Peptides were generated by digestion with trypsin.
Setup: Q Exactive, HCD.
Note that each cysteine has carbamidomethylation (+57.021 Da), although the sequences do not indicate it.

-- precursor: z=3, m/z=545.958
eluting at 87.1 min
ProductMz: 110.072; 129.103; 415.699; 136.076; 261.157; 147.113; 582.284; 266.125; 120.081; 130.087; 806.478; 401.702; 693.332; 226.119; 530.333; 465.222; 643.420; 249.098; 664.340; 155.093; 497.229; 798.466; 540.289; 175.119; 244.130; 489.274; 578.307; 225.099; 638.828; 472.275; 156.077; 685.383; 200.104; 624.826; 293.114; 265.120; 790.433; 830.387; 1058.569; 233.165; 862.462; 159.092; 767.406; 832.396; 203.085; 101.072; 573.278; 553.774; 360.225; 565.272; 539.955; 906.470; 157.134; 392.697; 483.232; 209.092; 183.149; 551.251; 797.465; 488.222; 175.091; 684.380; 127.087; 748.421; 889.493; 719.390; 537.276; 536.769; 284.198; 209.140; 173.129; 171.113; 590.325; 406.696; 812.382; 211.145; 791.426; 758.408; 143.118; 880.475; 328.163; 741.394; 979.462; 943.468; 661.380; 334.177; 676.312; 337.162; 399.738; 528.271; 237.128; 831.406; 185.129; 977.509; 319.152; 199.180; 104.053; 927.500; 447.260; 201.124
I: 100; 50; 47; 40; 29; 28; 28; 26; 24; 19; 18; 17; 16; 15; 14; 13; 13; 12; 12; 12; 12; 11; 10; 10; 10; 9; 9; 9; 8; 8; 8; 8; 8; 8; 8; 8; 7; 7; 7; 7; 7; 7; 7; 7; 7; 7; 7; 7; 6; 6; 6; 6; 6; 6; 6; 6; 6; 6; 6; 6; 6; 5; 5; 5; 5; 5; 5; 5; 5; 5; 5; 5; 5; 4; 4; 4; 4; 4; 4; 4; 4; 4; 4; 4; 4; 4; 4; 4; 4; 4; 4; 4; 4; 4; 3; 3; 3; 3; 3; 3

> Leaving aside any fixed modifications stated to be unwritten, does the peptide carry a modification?
No modifications to list.

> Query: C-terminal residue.
Lysine [K].

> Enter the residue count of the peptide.
Residues: 14.

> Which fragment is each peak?
y1 +K	147.11
y2 +N	261.16
y3 +V	360.23
y5 +GL	530.33
y6 +L	643.42
y7 +Y	806.48
y8++ +H	472.28
y9 +D	1058.57
b2 +HQ	266.13
b3 +A	337.16
b4 +Q	465.22
b5 +I	578.31
b6 +D	693.33
b7 +H	830.39
b7++	415.70
b8++ +Y	497.23
b9++ +L	553.77
b10++ +G	582.28
b11++ +L	638.83
y1-H2O	129.10
y1-NH3	130.09
y2-NH3	244.13
y13-NH3++	741.39
b2-NH3	249.10
b3-H2O	319.15
b6-NH3	676.31
b7-H2O	812.38
b7-H2O++	406.70
b8-H2O++	488.22
b10-H2O++	573.28
parent-H2O+++	539.96
parent-NH3+++	540.29
int. LG-CO	143.12
int. LG	171.11
int. QA	200.10
int. LGL	284.20
int. QAQ	328.16
int. YLG	334.18
int. YLGL	447.26
imm(Q)	101.07
imm(H)	110.07
imm(Y)	136.08

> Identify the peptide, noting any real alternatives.
#1 HQAQIDHYLGLVNK [confident, 99%]

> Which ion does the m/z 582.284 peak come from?
That's b10++ at m/z 582.284, in other words the first 10 residues (HQAQIDHYLG), charge 2+.

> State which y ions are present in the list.
y1, y2, y3, y5, y6, y7, y8 and y9.

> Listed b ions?
b2, b3, b4, b5, b6, b7, b8, b9, b10 and b11.

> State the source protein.
Reticulon (RTN4, A0A8V0Z4A4, Gallus gallus), residues 1125 to 1138 (shared; other genes: 1).